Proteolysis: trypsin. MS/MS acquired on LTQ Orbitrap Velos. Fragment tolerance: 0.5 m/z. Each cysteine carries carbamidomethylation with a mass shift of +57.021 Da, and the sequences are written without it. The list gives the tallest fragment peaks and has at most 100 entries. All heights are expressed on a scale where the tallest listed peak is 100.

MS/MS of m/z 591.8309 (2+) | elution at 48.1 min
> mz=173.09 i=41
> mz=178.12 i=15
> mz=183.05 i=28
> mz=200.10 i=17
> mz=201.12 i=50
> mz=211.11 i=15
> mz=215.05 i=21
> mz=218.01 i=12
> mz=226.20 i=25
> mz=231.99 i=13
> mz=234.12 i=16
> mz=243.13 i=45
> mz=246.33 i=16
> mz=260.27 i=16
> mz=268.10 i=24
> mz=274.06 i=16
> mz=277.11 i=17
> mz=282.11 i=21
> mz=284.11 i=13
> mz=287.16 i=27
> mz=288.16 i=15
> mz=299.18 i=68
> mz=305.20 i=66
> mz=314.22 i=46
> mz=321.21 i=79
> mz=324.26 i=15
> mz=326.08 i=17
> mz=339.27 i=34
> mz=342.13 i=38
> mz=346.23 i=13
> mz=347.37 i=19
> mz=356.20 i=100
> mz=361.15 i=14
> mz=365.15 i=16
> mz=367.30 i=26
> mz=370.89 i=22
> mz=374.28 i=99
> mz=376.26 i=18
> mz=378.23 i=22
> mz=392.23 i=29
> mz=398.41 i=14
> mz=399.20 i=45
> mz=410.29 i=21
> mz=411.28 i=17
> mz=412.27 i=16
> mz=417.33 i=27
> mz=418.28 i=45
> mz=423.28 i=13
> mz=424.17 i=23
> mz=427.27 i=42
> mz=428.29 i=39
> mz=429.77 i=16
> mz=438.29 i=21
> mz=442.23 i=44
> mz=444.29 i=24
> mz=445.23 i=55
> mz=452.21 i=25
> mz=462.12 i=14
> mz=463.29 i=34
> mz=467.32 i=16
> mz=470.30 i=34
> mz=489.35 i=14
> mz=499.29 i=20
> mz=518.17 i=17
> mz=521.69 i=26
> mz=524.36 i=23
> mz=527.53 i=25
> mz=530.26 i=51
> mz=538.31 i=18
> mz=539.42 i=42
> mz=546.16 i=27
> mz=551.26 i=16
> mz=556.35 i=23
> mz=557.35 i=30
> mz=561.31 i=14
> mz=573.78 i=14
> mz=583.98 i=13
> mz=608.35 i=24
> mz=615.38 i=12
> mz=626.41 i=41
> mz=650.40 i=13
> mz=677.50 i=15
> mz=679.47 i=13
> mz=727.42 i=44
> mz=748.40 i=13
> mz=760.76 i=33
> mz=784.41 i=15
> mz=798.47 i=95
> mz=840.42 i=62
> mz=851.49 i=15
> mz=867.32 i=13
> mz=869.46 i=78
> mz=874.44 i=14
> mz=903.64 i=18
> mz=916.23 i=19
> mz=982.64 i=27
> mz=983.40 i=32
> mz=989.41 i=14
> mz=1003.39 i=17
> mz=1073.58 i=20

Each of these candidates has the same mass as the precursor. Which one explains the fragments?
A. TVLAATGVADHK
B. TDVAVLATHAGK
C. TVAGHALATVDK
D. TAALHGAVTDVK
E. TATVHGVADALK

Which one? A, TVLAATGVADHK.

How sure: confident, 99%
Annotated peaks: 284.11 = y2, 399.20 = y3, 470.30 = y4, 626.41 = y6, 727.42 = y7, 798.47 = y8, 869.46 = y9, 982.64 = y10, 201.12 = b2, 314.22 = b3, 557.35 = b6, 784.41 = b9, 452.21 = y4-H2O, 608.35 = y6-H2O, 851.49 = y9-H2O, 183.05 = b2-H2O, 367.30 = b4-H2O, 438.29 = b5-H2O, 173.09 = a2